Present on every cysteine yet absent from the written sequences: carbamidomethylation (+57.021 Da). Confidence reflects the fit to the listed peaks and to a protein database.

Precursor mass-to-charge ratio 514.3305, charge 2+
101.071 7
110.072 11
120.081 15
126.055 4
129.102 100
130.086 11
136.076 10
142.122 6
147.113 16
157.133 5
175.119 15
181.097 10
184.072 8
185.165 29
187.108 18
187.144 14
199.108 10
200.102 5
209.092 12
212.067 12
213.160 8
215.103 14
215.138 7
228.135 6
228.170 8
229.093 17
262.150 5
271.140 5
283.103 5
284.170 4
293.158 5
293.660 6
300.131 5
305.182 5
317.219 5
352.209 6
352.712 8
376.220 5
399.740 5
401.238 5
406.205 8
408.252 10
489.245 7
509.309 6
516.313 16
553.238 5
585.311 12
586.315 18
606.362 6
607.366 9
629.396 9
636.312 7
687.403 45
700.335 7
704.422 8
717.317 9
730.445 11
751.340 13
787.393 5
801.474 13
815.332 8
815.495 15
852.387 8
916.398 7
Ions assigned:
y1	147.113
y3	305.182
y4	376.220
y7	687.403
y8	815.495
y8 2+	408.252
b2	213.160
y1-H2O	129.102
y1-NH3	130.086
y8-NH3 2+	399.740
a2	185.165
Call: IVKPTIASAK - very high, 99%
Modifications: none; Molecular formula: C47H86N12O13; Monoisotopic mass: 1026.6437 Da; Share of listed intensity explained: 35%; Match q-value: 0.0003; Observed mass: 1026.646 Da; Peptide ends: one end was not made by the enzyme; Order taken from the database: I1-V2, P4-I6, S8-A9

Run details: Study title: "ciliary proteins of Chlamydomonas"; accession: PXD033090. The biological material was derived from Chlamydomonas reinhardtii. Recorded for this sample: strain: 21gr (CC-1690, mt+); genotype: wild type; material: cilia. The proteins had been digested by trypsin. Instrument: Q Exactive HF; fragmentation: HCD.